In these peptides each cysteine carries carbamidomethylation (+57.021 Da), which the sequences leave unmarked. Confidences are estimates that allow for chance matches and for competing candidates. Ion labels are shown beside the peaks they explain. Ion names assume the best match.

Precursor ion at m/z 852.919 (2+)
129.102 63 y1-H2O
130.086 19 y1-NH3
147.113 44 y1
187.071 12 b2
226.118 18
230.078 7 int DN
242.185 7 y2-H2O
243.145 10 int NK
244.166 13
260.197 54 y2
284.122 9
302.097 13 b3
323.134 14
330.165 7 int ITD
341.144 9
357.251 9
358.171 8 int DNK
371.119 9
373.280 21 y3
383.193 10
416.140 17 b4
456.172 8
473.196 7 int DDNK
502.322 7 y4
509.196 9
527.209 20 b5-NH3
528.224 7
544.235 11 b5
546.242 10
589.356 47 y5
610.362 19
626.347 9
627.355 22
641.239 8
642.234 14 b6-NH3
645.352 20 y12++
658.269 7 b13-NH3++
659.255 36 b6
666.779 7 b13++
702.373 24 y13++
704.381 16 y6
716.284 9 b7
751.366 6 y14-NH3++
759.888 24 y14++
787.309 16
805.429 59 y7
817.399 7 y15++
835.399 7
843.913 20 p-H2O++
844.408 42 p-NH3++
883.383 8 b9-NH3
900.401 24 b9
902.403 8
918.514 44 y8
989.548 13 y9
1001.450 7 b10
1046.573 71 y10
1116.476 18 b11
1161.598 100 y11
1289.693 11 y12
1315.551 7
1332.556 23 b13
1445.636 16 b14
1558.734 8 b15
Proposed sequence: ADDNKDGAITDSEILK
Confidence in the match: firm
Other possibilities: none
PTMs: none
Calculated mass: 1703.8214 Da
Share of listed intensity explained: 82%
Measured neutral mass: 1703.823 Da

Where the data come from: Protein digestion was performed with trypsin. Fragmentation = HCD.